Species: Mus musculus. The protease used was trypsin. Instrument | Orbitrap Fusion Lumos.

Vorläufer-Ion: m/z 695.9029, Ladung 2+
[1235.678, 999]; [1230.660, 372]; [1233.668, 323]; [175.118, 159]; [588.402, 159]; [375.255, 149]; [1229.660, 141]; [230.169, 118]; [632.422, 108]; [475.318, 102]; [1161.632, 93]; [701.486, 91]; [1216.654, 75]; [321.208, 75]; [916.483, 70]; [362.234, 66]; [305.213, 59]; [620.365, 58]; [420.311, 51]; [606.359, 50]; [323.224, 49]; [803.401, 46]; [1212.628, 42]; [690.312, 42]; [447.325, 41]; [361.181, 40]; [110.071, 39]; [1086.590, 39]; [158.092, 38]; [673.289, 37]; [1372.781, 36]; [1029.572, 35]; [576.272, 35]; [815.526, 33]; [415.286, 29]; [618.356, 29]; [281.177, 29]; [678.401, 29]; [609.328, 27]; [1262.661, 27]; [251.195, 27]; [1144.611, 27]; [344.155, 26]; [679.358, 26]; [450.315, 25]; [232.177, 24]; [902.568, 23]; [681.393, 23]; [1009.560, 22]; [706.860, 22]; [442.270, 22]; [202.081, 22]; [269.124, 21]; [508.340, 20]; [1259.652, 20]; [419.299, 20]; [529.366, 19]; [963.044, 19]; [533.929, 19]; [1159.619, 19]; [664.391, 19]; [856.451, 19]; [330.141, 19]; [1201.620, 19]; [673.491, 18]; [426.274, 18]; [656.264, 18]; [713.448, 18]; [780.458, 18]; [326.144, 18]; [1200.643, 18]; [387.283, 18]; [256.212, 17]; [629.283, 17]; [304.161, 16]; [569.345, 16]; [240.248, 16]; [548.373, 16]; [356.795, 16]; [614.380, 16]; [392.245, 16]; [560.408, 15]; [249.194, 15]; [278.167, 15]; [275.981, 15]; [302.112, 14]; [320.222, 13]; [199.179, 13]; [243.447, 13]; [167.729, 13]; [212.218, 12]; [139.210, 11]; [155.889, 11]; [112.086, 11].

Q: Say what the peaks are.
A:
ion	m/z
y1 +R	175.12
y2 +E	304.16
y3 +G	361.18
y5 +SQ	576.27
y6 +N	690.31
y7 +I	803.40
y8 +L	916.48
y9 +I	1029.57
b1 +(tmtpro)-G	362.23
b2 +I	475.32
b3 +L	588.40
b4 +I	701.49
b5 +N	815.53
b6 +S	902.57
y1-NH3	158.09
y3-NH3	344.16
y6-NH3	673.29
a2	447.33
a3	560.41
a4	673.49
int NSQ	330.14
imm(R-NH3)	112.09
whole tag	305.21

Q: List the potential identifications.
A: (tmtpro)-GILINSQGER - 0.99

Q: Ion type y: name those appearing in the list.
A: y1, y2, y3, y5, y6, y7, y8 and y9.